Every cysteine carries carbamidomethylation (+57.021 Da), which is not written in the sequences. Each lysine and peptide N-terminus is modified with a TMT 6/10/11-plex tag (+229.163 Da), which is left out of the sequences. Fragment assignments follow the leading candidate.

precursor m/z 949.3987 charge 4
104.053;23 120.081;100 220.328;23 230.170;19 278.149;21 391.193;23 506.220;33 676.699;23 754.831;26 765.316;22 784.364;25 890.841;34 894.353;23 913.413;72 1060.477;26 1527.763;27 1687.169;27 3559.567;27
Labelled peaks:
  104.05 immonium M
  120.08 immonium F
  230.17 whole tag
  391.19 y3+
  506.22 y4+
  765.32 y6+
  784.36 b4+
  894.35 y7+
  913.41 b5+
  1060.48 b6+
First choice: YFDEEFTAQM(ox)ITIT(ph)PPDQDDSMECVDSER (prob. 0.45); or YFDEEFTAQM(ox)ITITPPDQDDS(ph)MECVDSER (prob. 0.20); or YFDEEFTAQM(ox)IT(ph)ITPPDQDDSMECVDSER (prob. 0.10); or YFDEEFT(ph)AQM(ox)ITITPPDQDDSMECVDSER (prob. 0.05); or other (prob. 0.20)
Organism: Mus musculus
Observed mass: 3793.566 Da

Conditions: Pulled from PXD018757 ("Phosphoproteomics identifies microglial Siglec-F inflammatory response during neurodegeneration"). The sample was sourced from Mus musculus. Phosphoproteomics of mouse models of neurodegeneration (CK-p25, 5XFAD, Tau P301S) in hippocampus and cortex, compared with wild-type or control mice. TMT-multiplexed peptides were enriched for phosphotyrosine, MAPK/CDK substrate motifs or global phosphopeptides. Digestion: trypsin. Peptides were fragmented with HCD.